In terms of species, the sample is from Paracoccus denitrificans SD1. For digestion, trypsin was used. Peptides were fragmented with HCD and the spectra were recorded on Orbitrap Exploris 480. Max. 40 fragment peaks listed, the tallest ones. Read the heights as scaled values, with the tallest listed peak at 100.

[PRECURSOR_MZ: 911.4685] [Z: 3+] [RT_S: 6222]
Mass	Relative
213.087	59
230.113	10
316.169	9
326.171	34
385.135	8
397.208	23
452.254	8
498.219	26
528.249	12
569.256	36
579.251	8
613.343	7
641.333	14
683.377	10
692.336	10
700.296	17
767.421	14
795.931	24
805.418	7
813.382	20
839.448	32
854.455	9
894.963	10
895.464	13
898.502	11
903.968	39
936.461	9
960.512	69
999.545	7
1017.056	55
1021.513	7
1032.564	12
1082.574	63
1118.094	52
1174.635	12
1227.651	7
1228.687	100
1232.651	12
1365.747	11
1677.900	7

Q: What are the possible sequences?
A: GDPDLAMLIESGPAHPVSLMHLIYR
Estimated probability: 99%
Also possible: -

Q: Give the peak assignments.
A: 1032.56 y8 | 1228.69 y10 | 1365.75 y11 | 683.38 y11++ | 767.42 y13++ | 795.93 y14++ | 1677.90 y15 | 839.45 y15++ | 903.97 y16++ | 960.51 y17++ | 1017.06 y18++ | 1082.57 y19++ | 1118.09 y20++ | 1174.64 y21++ | 385.14 b4 | 498.22 b5 | 569.26 b6 | 700.30 b7 | 813.38 b8 | 894.96 y16-H2O++ | 895.46 y16-NH3++ | 213.09 int DP | 316.17 int LAM | 326.17 int PDL | 397.21 int PDLA | 528.25 int PDLAM | 641.33 int PDLAML

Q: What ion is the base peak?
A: The m/z 1228.687 peak is y10, meaning the last 10 residues (PVSLMHLIYR), charge 1+.

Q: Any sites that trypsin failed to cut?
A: No missed sites.

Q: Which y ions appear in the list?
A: y8, y10, y11, y13, y14, y15, y16, y17, y18, y19, y20 and y21.

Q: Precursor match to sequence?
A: Error in ppm: +0.4 (calculated m/z 911.4681).